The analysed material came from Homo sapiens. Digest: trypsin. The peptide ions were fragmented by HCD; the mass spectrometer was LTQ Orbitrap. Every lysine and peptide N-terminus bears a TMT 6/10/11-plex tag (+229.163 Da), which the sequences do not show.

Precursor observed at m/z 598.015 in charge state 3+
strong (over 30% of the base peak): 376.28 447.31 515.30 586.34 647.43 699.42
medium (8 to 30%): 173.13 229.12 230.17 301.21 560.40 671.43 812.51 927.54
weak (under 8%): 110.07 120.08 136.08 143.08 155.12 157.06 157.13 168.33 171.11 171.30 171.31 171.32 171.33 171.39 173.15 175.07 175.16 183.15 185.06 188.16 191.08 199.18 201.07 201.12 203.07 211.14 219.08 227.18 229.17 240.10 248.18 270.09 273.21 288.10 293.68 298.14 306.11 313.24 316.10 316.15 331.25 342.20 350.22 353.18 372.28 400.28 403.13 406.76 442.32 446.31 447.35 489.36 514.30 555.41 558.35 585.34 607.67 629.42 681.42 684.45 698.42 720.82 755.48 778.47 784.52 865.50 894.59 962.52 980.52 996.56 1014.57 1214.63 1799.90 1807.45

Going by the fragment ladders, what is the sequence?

The precursor ion (m/z 598.015, charge 3+) has a neutral mass of 1791.023 Da.

y-ion ladder, read starting at the C-terminus, from H2O plus a proton (19.018):
y1 376.28: +357.26 = K(+229.16)
y2 447.31: +71.03 = A
y3 560.40: +113.09 = L/I
y4 647.43: +87.03 = S
y5 778.47: +131.04 = M
y6 865.50: +87.03 = S
y7 980.52: +115.02 = D
What remains between the final y ion and the whole peptide (MH+)? 811.51 = an unresolved gap

b-ion series, N-terminus onward, starting at 1.007 (a proton):
b1 301.21: +300.20 = A with the terminal +229.16
b2 400.28: +99.07 = V
b3 515.30: +115.02 = D
b4 586.34: +71.04 = A
b5 699.42: +113.08 = L/I
b6 812.51: +113.09 = L/I
b7 927.54: +115.03 = D
b8 1014.57: +87.03 = S

The matched sequence, AVDALIDSMSLAK, has a theoretical mass of 1791.022 Da. Caveat: nothing in these steps tells L from I.

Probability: 99%
Peaks accounted for: 376.28 = y1+ | 447.31 = y2+ | 560.40 = y3+ | 647.43 = y4+ | 778.47 = y5+ | 865.50 = y6+ | 980.52 = y7+ | 301.21 = b1+ | 400.28 = b2+ | 515.30 = b3+ | 586.34 = b4+ | 699.42 = b5+ | 812.51 = b6+ | 927.54 = b7+ | 1014.57 = b8+ | 629.42 = y4-H2O+ | 962.52 = y7-H2O+ | 681.42 = b5-H2O+ | 996.56 = b8-H2O+ | 1214.63 = b10-H2O+ | 273.21 = a1+ | 372.28 = a2+ | 558.35 = a4+ | 671.43 = a5+ | 784.52 = a6+ | 173.13 = internal-SL-CO | 175.07 = internal-DS-CO | 185.06 = internal-DS-H2O | 191.08 = internal-SM-CO | 199.18 = internal-LI-CO | 201.07 = internal-SM-H2O | 201.12 = internal-SL | 203.07 = internal-DS | 219.08 = internal-SM | 227.18 = internal-LI | 229.12 = internal-ID | 288.10 = internal-SMS-H2O | 298.14 = internal-IDS-H2O | 306.11 = internal-SMS | 316.15 = internal-IDS | 342.20 = internal-LID | 230.17 = cleaved tag